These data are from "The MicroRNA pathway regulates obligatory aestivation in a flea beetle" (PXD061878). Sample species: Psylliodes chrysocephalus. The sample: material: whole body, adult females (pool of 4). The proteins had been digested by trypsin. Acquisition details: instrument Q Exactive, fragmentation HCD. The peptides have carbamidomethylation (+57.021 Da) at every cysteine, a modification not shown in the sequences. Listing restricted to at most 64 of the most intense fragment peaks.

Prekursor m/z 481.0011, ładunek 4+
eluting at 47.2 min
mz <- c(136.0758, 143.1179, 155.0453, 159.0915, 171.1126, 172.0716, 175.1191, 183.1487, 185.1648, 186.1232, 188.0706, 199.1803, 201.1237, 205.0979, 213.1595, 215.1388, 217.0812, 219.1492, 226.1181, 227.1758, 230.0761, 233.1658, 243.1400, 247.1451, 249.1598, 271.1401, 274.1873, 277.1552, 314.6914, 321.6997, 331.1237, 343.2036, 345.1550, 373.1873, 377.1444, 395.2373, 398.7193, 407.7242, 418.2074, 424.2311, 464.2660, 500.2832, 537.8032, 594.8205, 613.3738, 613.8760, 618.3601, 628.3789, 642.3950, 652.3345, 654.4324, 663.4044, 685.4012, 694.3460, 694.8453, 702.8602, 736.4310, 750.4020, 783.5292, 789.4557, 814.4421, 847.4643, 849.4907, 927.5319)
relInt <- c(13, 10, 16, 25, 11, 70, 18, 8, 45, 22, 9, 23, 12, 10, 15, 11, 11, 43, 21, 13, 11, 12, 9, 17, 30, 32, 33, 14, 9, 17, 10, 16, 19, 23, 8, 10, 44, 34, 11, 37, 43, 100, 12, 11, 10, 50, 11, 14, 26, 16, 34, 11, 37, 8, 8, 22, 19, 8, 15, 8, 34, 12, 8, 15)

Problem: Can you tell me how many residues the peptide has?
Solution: Number of residues: 17.

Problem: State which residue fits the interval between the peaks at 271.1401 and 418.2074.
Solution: Delta = 147.0673; match: phenylalanine (F) (residue mass 147.0684).

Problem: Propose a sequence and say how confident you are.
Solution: GNVFVTDNFLEGKPEVR (prob. 99%)

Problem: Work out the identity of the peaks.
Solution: 155.05 = b2-NH3 | 172.07 = b2 | 175.12 = y1 | 186.12 = int(GK) | 201.12 = int(VT) | 217.08 = int(TD) | 219.15 = int(VF-CO) | 230.08 = int(DN) | 247.15 = int(VF) | 271.14 = b3 | 274.19 = y2 | 314.69 = y5++ | 331.12 = int(TDN) | 343.20 = y6++ | 377.14 = int(DNF) | 398.72 = y7-H2O++ | 407.72 = y7++ | 418.21 = b4 | 464.27 = y8++ | 500.28 = y4 | 537.80 = y9++ | 594.82 = y10++ | 628.38 = y5 | 652.33 = y11++ | 685.40 = y6 | 694.35 = y12-NH3++ | 694.85 = y12-NH3++ 13C | 702.86 = y12++ | 814.44 = y7 | 927.53 = y8

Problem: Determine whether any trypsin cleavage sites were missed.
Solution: There are none.

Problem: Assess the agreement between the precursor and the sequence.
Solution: The calculated m/z comes out at 481.0008, for an error of +0.6 ppm.